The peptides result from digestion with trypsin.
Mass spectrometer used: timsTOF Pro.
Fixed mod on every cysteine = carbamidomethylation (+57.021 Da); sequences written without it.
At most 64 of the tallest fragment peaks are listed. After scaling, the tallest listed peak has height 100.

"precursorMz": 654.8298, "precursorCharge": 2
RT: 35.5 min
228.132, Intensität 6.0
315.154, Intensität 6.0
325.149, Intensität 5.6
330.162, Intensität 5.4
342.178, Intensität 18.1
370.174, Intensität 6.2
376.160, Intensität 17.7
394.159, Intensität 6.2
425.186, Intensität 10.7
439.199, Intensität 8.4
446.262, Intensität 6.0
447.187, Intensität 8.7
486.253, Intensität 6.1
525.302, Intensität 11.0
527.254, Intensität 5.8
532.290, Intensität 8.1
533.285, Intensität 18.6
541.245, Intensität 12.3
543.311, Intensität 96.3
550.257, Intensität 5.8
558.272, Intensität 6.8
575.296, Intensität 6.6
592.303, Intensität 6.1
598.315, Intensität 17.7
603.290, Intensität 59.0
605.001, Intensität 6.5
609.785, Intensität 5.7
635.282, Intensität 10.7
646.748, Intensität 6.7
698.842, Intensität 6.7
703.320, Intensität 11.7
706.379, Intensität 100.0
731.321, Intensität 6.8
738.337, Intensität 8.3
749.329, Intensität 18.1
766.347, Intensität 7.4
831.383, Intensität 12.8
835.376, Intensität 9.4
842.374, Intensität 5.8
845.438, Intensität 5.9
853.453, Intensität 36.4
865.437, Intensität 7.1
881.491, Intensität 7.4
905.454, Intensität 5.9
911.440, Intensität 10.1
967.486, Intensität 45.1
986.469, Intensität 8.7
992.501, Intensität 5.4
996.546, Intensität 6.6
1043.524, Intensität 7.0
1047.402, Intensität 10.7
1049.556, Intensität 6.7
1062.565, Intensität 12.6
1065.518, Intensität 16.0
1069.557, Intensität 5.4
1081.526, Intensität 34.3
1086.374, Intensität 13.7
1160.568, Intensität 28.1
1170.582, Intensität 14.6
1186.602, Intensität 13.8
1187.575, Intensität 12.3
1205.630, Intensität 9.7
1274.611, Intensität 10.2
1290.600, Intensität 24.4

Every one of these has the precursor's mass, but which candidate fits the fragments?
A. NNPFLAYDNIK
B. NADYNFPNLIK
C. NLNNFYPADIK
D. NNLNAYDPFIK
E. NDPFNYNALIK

Choice C (NLNNFYPADIK). Per candidate, the matched b and y ions number 0 for A, 0 for B, 10 for C, 4 for D and 0 for E.

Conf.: firm
Labelled peaks: b2 (228.13) | b3-17 (325.15) | b3 (342.18) | NNF internal (376.16) | b4-17 (439.20) | y4 (446.26) | YPAD internal (447.19) | y5-18 (525.30) | y5 (543.31) | a5 (575.30) | b5 (603.29) | y6 (706.38) | b6-17 (749.33) | b6 (766.35) | y7 (853.45) | y8 (967.49) | y9 (1081.53)